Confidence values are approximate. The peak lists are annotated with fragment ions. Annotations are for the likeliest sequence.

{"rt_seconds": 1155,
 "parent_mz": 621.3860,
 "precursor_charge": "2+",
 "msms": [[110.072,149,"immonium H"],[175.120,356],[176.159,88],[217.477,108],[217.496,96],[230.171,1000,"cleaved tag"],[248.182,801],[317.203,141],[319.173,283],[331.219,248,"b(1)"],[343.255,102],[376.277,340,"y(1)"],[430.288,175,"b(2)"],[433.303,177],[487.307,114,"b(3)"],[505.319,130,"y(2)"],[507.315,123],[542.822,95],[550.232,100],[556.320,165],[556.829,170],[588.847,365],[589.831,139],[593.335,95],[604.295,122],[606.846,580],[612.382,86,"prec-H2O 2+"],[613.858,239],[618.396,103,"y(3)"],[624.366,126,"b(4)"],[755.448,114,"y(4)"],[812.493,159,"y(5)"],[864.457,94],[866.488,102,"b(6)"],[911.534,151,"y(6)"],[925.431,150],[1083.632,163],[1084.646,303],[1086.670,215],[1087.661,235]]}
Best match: (tmt)-TVGHLEK(tmt) (favoured, 80%); (tmt)-TVGHIEK(tmt) (outside chance, 20%)
The I/L forms fit the peaks equally well.

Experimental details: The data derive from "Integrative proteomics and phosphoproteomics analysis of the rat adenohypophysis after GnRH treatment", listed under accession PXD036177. The origin of the sample is Rattus norvegicus. Sample conditions: material: adenohypophysis; multiplexed conditions: negative control and GnRH (gonadorelin) treated. Protease: trypsin. Spectra were acquired by HCD fragmentation; the instrument was Q Exactive HF.